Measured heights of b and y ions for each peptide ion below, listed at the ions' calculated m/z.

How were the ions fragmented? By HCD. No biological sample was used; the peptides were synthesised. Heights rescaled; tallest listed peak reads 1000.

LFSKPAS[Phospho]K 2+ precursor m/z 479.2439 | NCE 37
147.113=940 [y1]
261.160=1000 [b2]
287.173=580 [b5++]
348.192=120 [b3]
482.201=280 [y4]
697.328=120 [y6]

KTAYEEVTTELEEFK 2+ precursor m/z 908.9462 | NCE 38
147.113=721 [y1]
230.150=186 [b2]
294.181=1000 [y2]
301.187=163 [b3]
423.224=233 [y3]
464.250=70 [b4]
552.266=396 [y4]
593.293=93 [b5]
665.350=535 [y5]
722.336=256 [b6]
794.393=256 [y6]
821.404=279 [b7]
895.441=326 [y7]
922.452=116 [b8]
996.488=442 [y8]
1023.499=140 [b9]
1095.557=256 [y9]
1152.542=233 [b10]
1224.599=209 [y10]
1265.626=70 [b11]
1353.642=163 [y11]
1516.705=93 [y12]
1587.742=93 [y13]
1688.790=70 [y14]

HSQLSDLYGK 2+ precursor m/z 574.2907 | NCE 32
147.113=320 [y1]
204.134=1000 [y2]
225.098=700 [b2]
334.654=20 [b6++]
353.157=130 [b3]
367.198=610 [y3]
466.241=150 [b4]
480.282=380 [y4]
553.273=40 [b5]
595.309=100 [y5]
668.300=640 [b6]
682.341=230 [y6]
781.384=530 [b7]
795.425=240 [y7]
923.483=250 [y8]
944.447=190 [b8]
1001.469=100 [b9]
1010.515=780 [y9]

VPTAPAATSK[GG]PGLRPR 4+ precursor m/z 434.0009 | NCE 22
175.119=10 [y1]
197.128=110 [b2]
232.482=10 [y6+++]
272.172=10 [y2]
298.176=10 [b3]
342.205=90 [y8+++]
348.219=290 [y6++]
369.213=150 [b4]
375.888=410 [y9+++]
399.567=110 [y10+++]
455.597=670 [y12+++]
466.266=60 [b5]
469.288=160 [y7++]
479.276=70 [y13+++]
512.804=830 [y8++]
512.958=60 [y14+++]
537.303=410 [b6]
545.309=1000 [y15+++]
563.328=980 [y9++]
598.847=360 [y10++]
608.340=210 [b7]
634.365=90 [y11++]
682.891=310 [y12++]
709.388=30 [b8]
718.410=80 [y13++]
768.934=50 [y14++]

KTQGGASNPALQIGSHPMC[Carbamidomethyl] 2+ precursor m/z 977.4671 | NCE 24
310.089=40 [y2]
358.208=60 [b3]
407.142=1000 [y3]
543.289=90 [b6]
544.201=130 [y4]
630.321=110 [b7]
631.233=60 [y5]
688.254=490 [y6]
744.363=370 [b8]
774.400=500 [b16++]
801.338=210 [y7]
822.926=80 [b17++]
862.896=160 [y17++]
888.446=680 [b18++]
913.420=200 [y18++]
929.397=240 [y8]
1025.537=170 [b11]
1042.481=130 [y9]
1153.596=170 [b12]
1210.571=620 [y11]
1266.680=270 [b13]
1324.614=110 [y12]
1410.734=160 [b15]
1411.646=130 [y13]
1539.704=50 [y15]
1547.792=500 [b16]
1596.726=140 [y16]

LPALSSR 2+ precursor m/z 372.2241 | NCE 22
211.144=50 [b2]
282.181=30 [b3]
315.682=1000 [y6++]
349.183=50 [y3]
462.267=90 [y4]
533.304=250 [y5]
630.357=170 [y6]

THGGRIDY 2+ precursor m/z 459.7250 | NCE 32
182.081=30 [y1]
239.114=330 [b2]
255.133=10 [b5++]
296.135=20 [b3]
297.108=20 [y2]
369.188=50 [b7++]
409.201=520 [y7++]
623.315=60 [y5]
680.336=1000 [y6]
817.395=30 [y7]

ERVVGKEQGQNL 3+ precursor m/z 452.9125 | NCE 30
132.102=571 [y1]
246.145=143 [y2]
286.151=286 [b2]
385.219=857 [b3]
399.727=143 [b7++]
463.756=286 [b8++]
484.288=857 [b4]
492.267=571 [b9++]
541.309=571 [b5]
556.296=428 [b10++]
613.318=1000 [b11++]
669.404=286 [b6]

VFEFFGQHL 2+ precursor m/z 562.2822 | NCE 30
247.144=940 [b2]
269.161=650 [y2]
301.158=50 [y5++]
374.692=30 [y6++]
376.187=270 [b3]
397.219=50 [y3]
454.241=470 [y4]
512.748=40 [y8++]
523.255=20 [b4]
601.309=560 [y5]
748.378=780 [y6]
877.420=1000 [y7]
1024.489=290 [y8]

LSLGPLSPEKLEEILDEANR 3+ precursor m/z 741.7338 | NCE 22
201.123=148 [b2]
289.162=111 [y2]
359.180=74 [y6++]
360.199=148 [y3]
371.229=222 [b4]
415.722=74 [y7++]
468.282=74 [b5]
480.243=37 [y8++]
489.242=222 [y4]
568.340=37 [b11++]
581.366=74 [b6]
604.269=1000 [y5]
632.861=222 [b12++]
668.398=148 [b7]
697.382=556 [b13++]
717.353=778 [y6]
753.924=667 [b14++]
778.402=407 [y13++]
810.466=370 [b15++]
821.918=259 [y14++]
830.437=222 [y7]
867.980=111 [b16++]
926.986=629 [y16++]
932.501=74 [b17++]
955.497=556 [y17++]
959.479=185 [y8]
1012.039=185 [y18++]
1055.555=74 [y19++]
1088.522=37 [y9]
1393.757=37 [b13]

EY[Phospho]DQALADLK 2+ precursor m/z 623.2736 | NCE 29
147.113=300 [y1]
260.197=650 [y2]
373.080=110 [b2]
375.224=420 [y3]
446.261=1000 [y4]
488.106=80 [b3]
559.345=710 [y5]
616.165=20 [b4]
630.382=690 [y6]
687.202=100 [b5]
758.441=150 [y7]
800.286=50 [b6]
873.468=370 [y8]
1116.497=70 [y9]

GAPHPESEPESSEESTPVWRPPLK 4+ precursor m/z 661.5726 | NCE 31
129.066=130 [b2]
147.113=250 [y1]
226.119=60 [b3]
295.140=30 [b6++]
363.178=280 [b4]
451.704=130 [b9++]
454.302=260 [y4]
496.806=670 [y8++]
516.225=90 [b10++]
547.329=140 [y9++]
559.741=40 [b11++]
589.273=130 [b6]
590.846=140 [y10++]
610.404=180 [y5]
613.648=160 [y16+++]
655.367=290 [y11++]
676.305=150 [b7]
719.888=150 [y12++]
763.404=200 [y13++]
795.365=40 [b22+++]
796.483=360 [y6]
805.348=1000 [b8]
806.920=310 [y14++]
871.441=100 [y15++]
895.551=130 [y7]
919.968=110 [y16++]
992.604=850 [y8]
1031.443=180 [b10]
1118.475=40 [b11]
1180.684=80 [y10]

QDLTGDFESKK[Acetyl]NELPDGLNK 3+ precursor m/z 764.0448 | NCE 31
147.113=70 [y1]
216.134=60 [y4++]
244.093=320 [b2]
261.156=280 [y2]
322.174=70 [y6++]
357.177=190 [b3]
374.240=30 [y3]
431.261=350 [y4]
458.225=20 [b4]
515.246=20 [b5]
546.288=80 [y5]
643.341=1000 [y6]
649.359=50 [y11++]
692.875=170 [y12++]
756.425=240 [y7]
830.931=120 [y14++]
885.468=90 [y8]
916.955=230 [y16++]
958.947=50 [b17++]
967.479=180 [y17++]
999.511=180 [y9]
1024.021=70 [y18++]
1081.534=50 [y19++]
1121.511=20 [b10]
1169.616=140 [y10]
1291.616=30 [b11]
1384.743=80 [y12]